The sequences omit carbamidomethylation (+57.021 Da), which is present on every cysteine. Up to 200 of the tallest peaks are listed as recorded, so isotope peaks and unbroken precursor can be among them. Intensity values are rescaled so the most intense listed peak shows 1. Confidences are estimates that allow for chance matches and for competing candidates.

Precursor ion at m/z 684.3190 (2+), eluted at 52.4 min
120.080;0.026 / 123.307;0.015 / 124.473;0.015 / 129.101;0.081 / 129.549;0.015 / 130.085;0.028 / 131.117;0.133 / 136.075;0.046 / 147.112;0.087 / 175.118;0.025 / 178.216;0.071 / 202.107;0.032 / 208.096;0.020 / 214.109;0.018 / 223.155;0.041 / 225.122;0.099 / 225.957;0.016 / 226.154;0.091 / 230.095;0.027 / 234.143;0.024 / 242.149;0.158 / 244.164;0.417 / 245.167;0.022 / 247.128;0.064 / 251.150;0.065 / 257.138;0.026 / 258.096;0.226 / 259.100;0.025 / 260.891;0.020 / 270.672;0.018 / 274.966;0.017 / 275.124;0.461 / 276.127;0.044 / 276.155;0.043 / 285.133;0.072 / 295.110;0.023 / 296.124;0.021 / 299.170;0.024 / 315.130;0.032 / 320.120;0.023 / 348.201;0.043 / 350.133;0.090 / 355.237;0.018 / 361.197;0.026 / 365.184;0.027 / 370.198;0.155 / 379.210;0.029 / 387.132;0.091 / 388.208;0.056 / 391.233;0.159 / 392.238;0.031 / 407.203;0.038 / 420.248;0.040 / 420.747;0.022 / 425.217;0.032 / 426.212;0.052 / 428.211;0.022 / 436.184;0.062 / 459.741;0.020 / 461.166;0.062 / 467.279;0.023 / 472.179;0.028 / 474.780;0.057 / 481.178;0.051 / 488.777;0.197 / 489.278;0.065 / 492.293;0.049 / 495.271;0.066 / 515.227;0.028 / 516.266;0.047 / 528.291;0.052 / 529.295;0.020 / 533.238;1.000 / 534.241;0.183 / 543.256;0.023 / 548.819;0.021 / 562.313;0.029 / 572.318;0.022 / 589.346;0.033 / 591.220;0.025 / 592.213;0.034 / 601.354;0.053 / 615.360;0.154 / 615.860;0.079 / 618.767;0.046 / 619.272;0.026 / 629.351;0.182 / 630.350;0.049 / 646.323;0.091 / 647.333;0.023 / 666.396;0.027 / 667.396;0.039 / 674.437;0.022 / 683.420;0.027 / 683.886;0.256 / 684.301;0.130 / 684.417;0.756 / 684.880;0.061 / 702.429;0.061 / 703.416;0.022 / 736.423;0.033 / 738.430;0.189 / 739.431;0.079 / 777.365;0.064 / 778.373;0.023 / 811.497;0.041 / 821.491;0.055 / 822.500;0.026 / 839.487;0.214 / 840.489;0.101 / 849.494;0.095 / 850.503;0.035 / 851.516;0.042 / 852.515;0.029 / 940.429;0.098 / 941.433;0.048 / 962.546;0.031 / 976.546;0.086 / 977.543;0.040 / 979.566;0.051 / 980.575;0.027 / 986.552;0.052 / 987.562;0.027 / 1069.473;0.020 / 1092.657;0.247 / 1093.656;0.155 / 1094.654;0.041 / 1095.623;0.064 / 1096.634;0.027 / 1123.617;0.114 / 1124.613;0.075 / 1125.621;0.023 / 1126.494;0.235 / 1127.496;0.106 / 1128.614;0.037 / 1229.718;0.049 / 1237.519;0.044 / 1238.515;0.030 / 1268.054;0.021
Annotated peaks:
  175.12 y1 +R
  940.43 y7
  1126.49 y8 +W
  242.15 b2 +QL
  225.12 b2-NH3
  120.08 imm F
  941.43 y7 isotope
  1127.50 y8 isotope
Suggested sequence: QLWVAFQCCR, likely, 75%
Likely interfering peptide: HHLQIPIHFPK, charge 2, m/z 683.89; its peaks: y1 147.11, y2 244.16, b2 275.12, b3 388.21, y3 391.23, b4 516.27, y4 528.29, b5 629.35, y6 738.43, b7 839.49, y7 851.52, b8 976.55, y8 979.57, y9 1092.66, b9 1123.62, y10 1229.72

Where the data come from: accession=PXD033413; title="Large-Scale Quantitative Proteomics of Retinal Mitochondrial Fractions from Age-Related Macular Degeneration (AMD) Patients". In terms of species, the sample is from Homo sapiens. Sample conditions: material: retinal pigment epithelium, organelle-enriched fraction; clinical group: early AMD (Minnesota Grading System stage 2). The proteins had been digested by trypsin. The spectra were recorded on Orbitrap Fusion Lumos.